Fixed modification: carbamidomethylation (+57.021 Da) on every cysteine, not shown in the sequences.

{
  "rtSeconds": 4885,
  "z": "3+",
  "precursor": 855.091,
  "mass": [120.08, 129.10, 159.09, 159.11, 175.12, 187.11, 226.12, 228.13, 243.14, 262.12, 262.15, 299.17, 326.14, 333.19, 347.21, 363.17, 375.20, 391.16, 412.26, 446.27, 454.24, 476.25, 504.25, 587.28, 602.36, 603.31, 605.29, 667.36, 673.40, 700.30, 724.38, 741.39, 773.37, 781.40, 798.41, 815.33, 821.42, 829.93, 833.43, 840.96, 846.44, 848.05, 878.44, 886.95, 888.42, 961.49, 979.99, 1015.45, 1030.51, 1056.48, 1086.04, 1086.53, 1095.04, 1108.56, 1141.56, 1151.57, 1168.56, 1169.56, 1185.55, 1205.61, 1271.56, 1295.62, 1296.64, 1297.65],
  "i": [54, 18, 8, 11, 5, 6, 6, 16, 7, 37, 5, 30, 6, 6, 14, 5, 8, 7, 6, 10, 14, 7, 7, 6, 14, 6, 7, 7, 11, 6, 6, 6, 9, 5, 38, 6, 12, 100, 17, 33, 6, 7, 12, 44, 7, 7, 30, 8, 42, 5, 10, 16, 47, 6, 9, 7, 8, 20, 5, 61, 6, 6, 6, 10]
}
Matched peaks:
829.93 → y15++
1205.61 → y11
120.08 → imm. F
886.95 → y16++
1030.51 → y18++
262.12 → b3
979.99 → y17++
299.17 → internal-AGVA
833.43 → y8
1086.53 → y19-NH3++
228.13 → internal-AGV
454.24 → internal-PNNK
602.36 → y6
878.44 → y16-NH3++
821.42 → y15-NH3++
673.40 → y7
446.27 → y4
1086.04 → y19-H2O++
773.37 → b7-H2O
159.09 → imm. W
961.49 → y9
605.29 → b6
667.36 → y12++
504.25 → b5
476.25 → a5
603.31 → y11++
1108.56 → y10
587.28 → b6-H2O
724.38 → y13++
781.40 → y14++
175.12 → y1
262.15 → y2
Candidate sequences:
1. GGFIETWNPNNKPFQCAGVALSR: 99%
Formula: C114H171N33O33S
Backbone bonds with an ion: 17 of 22
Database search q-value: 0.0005
Neutral mass: 2562.251 Da
Specificity: one end was not made by the enzyme

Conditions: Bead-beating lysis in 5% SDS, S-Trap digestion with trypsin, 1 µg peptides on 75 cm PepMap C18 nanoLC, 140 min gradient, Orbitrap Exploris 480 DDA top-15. Experimental condition: material: tempeh; extract: SDS lysate, S-Trap tryptic peptides. Protease used: trypsin. Setup: Orbitrap Exploris 480, HCD.